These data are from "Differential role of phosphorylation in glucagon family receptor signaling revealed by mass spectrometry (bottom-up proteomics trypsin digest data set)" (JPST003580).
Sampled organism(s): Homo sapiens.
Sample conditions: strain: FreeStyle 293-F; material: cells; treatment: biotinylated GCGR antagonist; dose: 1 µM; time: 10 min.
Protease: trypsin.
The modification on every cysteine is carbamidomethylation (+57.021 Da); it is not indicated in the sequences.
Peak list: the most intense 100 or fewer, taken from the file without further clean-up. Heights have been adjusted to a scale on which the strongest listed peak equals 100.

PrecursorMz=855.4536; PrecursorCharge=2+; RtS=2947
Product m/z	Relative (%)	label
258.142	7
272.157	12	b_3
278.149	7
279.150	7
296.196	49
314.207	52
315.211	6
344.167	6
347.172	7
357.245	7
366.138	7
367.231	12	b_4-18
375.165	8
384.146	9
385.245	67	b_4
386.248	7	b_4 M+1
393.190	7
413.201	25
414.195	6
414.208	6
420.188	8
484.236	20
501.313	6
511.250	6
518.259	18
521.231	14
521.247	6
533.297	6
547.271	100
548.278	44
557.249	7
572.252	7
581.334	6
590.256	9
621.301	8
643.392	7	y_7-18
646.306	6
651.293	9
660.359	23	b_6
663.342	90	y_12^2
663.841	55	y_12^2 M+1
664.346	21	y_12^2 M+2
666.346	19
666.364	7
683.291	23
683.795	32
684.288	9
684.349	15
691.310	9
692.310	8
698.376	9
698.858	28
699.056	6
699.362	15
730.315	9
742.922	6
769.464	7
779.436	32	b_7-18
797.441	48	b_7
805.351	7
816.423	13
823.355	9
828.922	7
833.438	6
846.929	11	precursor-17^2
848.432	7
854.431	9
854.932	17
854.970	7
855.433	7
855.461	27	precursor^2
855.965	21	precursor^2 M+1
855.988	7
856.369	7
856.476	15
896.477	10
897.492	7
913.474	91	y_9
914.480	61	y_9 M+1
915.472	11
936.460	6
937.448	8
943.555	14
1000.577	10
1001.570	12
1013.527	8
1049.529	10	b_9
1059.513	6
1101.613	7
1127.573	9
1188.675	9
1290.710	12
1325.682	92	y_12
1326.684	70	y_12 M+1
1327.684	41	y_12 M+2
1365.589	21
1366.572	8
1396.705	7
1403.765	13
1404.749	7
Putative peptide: TLGLFQHHDAITGTAK [0.90]
Modifications: none; Formula: C76H120N22O23; Precursor mass error: +1.7 ppm; Share of listed intensity explained: 44%; Bond coverage: 5 of 15; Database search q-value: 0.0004; Protein match: Alpha-mannosidase 2x (MAN2A2, P49641); Protein positions: 562-577; Observed mass: 1708.893 Da